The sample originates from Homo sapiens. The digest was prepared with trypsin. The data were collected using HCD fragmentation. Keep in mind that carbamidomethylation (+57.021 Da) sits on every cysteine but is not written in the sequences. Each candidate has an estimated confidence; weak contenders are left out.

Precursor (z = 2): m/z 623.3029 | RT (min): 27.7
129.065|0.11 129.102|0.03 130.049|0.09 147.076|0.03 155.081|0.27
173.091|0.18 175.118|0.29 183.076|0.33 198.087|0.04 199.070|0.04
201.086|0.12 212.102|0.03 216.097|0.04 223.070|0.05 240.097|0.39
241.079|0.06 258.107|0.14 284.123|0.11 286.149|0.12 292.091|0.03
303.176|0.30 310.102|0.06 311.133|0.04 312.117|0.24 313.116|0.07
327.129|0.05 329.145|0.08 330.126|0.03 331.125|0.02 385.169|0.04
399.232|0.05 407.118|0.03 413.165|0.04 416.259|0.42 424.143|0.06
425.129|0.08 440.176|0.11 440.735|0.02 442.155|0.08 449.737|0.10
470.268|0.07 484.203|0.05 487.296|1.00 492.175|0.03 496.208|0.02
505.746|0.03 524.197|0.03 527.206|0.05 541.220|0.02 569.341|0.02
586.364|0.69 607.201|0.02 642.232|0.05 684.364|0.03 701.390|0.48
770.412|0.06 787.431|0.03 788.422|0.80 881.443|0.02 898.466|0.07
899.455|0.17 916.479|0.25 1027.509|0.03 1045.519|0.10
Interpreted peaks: 175.118 y1 +R | 303.176 y2 +Q | 416.259 y3 +L | 487.296 y4 +A | 586.364 y5 +V | 701.390 y6 +N[+0.9840] | 788.422 y7 +S | 916.479 y8 +Q | 1045.519 y9 +E | 201.086 b2 +EA | 330.126 b3 +E | 286.149 y2-NH3 | 399.232 y3-NH3 | 470.268 y4-NH3 | 569.341 y5-NH3 | 684.364 y6-NH3 | 770.412 y7-H2O | 898.466 y8-H2O | 899.455 y8-NH3 | 449.737 y8-H2O++ | 1027.509 y9-H2O | 183.076 b2-H2O | 312.117 b3-H2O | 440.176 b4-H2O | 527.206 b5-H2O | 642.232 b6-H2O | 173.091 a2 | 198.087 QS-H2O internal | 216.097 QS internal | 240.097 EQ-H2O internal | 258.107 EQ internal | 311.133 AEQ-H2O internal | 329.145 AEQ internal | 331.125 QSN[+0.9840] internal
Top candidate: EAEQSN[+0.9840]VALQR
P(correct): 0.99
Also possible: none found
Mods: deamidation on N6; Chemical formula: C50H84N16O21; Mass error: -6.8 ppm; Matched intensity: 81%; Backbone bonds with an ion: 9 of 10; Organism: Homo sapiens; Precursor neutral mass: 1244.591 Da; Residues whose order the peaks leave open: E1-A2